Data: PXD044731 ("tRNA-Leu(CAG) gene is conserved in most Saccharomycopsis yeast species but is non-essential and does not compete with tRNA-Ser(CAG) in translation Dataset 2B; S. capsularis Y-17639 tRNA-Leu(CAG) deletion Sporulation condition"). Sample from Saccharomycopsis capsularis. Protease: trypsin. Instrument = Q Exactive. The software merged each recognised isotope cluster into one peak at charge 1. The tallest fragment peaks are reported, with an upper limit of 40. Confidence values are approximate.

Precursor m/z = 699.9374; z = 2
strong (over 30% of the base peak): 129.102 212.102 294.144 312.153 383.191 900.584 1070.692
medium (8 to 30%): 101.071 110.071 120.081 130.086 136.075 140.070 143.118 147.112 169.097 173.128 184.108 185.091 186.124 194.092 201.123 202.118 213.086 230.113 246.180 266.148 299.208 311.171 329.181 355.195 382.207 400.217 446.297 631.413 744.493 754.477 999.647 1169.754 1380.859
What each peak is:
147.112	y1
246.180	y2
446.297	y4
631.413	y5
744.493	y6
900.584	y8
999.647	y9
1070.692	y10
1169.754	y11
230.113	b2
329.181	b3
400.217	b4
129.102	y1-H2O
130.086	y1-NH3
212.102	b2-H2O
213.086	b2-NH3
311.171	b3-H2O
312.153	b3-NH3
382.207	b4-H2O
383.191	b4-NH3
101.071	a1
202.118	a2
173.128	int TV-CO
201.123	int TV
299.208	int IK[+57.0215]
Potential peptides:
1. QTVAVGVIK[+57.0215]SIVK (0.90)
PTMs: carbamidomethylation on K9
Formula: C63H115N17O18
Calculated monoisotopic mass: 1397.8606 Da
Precursor error: -0.3 ppm
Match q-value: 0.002
Source protein: Elongation factor 1-alpha (DASC09_009800, A0AAV5QFD5)
Protein positions: 429-441
Observed mass: 1397.860 Da
Order not fixed by the main ion series: Q1-T2, G6-V7, S10-I11